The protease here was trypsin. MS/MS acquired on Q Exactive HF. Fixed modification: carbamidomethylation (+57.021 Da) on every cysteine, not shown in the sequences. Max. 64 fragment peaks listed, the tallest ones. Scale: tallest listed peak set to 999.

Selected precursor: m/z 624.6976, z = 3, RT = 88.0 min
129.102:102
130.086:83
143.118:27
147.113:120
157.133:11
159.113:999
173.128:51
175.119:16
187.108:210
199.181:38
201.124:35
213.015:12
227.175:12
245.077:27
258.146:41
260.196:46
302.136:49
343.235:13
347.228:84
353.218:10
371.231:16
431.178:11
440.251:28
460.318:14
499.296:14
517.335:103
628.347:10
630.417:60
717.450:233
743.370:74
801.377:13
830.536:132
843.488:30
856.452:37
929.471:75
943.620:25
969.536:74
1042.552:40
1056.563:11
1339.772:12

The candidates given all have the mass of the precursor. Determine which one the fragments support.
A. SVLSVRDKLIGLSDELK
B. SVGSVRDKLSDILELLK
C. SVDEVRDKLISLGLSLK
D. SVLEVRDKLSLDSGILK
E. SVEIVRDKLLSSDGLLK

Answer: C (SVDEVRDKLISLGLSLK). b and y ions with a match: 4 for A, 4 for B, 16 for C, 5 for D and 4 for E.

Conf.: high, 99%
Annotation:
ion	m/z
y1	147.113
y2	260.196
y3	347.228
y4	460.318
y5	517.335
y6	630.417
y7	717.450
y8	830.536
y9	943.620
y15++	843.488
b2	187.108
b3	302.136
b4	431.178
b7	801.377
b8	929.471
b9	1042.552
y1-H2O	129.102
y1-NH3	130.086
a2	159.113
int(IS-CO)	173.128
int(LI-CO)	199.181
int(IS)	201.124
int(LI)	227.175
int(DE)	245.077
int(SLG)	258.146
int(ISLG)	371.231
int(VRDK)	499.296